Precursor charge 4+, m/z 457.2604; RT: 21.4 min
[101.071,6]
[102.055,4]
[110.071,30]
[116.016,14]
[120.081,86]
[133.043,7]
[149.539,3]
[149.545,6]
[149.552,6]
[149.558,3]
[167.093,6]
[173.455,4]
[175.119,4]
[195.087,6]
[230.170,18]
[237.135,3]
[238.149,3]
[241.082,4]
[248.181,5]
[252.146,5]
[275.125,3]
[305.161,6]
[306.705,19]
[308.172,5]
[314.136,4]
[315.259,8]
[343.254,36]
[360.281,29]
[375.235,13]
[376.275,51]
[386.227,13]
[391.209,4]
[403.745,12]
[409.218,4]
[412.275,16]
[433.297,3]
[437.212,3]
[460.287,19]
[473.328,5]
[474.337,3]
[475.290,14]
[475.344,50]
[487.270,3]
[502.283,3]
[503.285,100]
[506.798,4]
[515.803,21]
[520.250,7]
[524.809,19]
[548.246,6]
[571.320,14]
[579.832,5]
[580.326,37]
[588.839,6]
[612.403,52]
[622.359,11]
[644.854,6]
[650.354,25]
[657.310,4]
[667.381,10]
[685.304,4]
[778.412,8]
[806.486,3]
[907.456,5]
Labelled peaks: 376.28 -> y1 +K(tmt), 475.34 -> y2 +V, 612.40 -> y3 +H, 306.71 -> y3++, 375.24 -> y4++ +H, 806.49 -> y5 +G, 403.75 -> y5++, 460.29 -> y6++ +L, 524.81 -> y7++ +E, 588.84 -> y8++ +Q, 343.25 -> b1 +(tmt)-L, 503.29 -> b2 +C(cam), 650.35 -> b3 +F, 778.41 -> b4 +Q, 907.46 -> b5 +E, 515.80 -> y7-H2O++, 579.83 -> y8-H2O++, 580.33 -> y8-NH3++, 315.26 -> a1, 475.29 -> a2, 622.36 -> a3, 167.09 -> int. GH-CO, 195.09 -> int. GH, 237.14 -> int. HV, 275.13 -> int. HH, 308.17 -> int. LGH, 437.21 -> int. ELGH, 101.07 -> imm(Q), 102.06 -> imm(E), 110.07 -> imm(H), 120.08 -> imm(F), 133.04 -> imm(C(cam)), 230.17 -> tag ion
Hits:
  (tmt)-LC(cam)FQELGHHVK(tmt) [0.99]
Modifications: a TMT 6/10/11-plex tag on the N-terminus, carbamidomethylation on C2 and a TMT 6/10/11-plex tag on K11
Calculated monoisotopic mass: 1825.0075 Da
Matched intensity: 77%
Bonds covered: 10 of 10
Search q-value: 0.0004
Source protein: Klotho (KL, Q9UEF7)
Location: 672-682

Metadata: The biological material was derived from Homo sapiens. Conditions of this sample: material: sperm from semen; clinical group: normal. The proteins had been digested by trypsin. Instrument and fragmentation method: Orbitrap Fusion, HCD.